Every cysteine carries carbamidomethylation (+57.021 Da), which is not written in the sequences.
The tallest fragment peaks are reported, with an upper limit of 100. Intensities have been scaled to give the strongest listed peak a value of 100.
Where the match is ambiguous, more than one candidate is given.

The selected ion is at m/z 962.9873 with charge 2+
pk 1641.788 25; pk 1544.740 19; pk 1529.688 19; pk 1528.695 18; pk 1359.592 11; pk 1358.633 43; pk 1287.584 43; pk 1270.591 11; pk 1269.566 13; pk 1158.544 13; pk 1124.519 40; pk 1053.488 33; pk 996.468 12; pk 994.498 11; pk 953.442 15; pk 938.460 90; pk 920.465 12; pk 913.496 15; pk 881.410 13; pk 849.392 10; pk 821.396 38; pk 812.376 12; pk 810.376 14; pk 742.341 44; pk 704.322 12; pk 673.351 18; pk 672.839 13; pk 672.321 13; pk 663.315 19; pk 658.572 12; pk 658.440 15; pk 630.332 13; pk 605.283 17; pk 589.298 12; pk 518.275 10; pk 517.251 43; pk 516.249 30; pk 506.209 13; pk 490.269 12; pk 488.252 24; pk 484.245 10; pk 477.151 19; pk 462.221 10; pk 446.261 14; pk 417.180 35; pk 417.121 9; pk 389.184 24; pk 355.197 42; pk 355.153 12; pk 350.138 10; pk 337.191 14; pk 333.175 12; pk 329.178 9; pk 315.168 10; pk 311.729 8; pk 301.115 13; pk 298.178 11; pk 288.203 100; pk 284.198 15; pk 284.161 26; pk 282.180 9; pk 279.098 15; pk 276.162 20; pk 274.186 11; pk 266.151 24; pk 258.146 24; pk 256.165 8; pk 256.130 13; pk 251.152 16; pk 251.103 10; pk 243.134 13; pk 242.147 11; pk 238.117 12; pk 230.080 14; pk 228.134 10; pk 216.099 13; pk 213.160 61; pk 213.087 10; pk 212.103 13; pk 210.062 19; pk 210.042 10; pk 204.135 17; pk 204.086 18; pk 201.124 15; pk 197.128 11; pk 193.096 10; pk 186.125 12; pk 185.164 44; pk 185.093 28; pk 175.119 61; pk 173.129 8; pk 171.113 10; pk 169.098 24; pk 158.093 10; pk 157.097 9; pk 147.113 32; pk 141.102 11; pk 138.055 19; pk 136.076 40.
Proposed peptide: VLAPSVAYADPVHVDDEK
Reliability: almost certain
Formula: C86H133N21O29
Calculated monoisotopic mass: 1923.9578 Da
Explained intensity: 42%
Bond coverage: 12 of 17
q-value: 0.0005
From protein: Piwi domain-containing protein (csr-1, H2KZD5)
Residues: 563-580
Protein's organism: Caenorhabditis elegans
Observed mass: 1923.960 Da
Order taken from the database: V1-L2, S5-V6, P11-V12, D15-E17
Labelled peaks:
136.076 → imm(Y)
147.113 → y1
185.164 → a2
213.160 → b2
238.117 → internal APS-H2O
256.130 → internal APS
258.146 → y2-H2O
266.151 → internal PSV-H2O
282.180 → internal LAP
284.161 → internal PSV
284.198 → b3
350.138 → internal YAD
355.197 → internal APSV
506.209 → y4
589.298 → internal PSVAYA
605.283 → y5
663.315 → internal PVHVDD
742.341 → y6
812.376 → y15-H2O++
821.396 → y15++
920.465 → y8-H2O
938.460 → y8
1053.488 → y9
1124.519 → y10
1269.566 → y11-H2O
1287.584 → y11
1358.633 → y12
1544.740 → y14
1641.788 → y15

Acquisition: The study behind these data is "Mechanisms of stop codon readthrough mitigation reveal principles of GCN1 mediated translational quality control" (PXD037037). The study's record names Caenorhabditis elegans and Homo sapiens. The digesting enzyme was trypsin. Fragmentation: HCD; instrument: Q Exactive HF.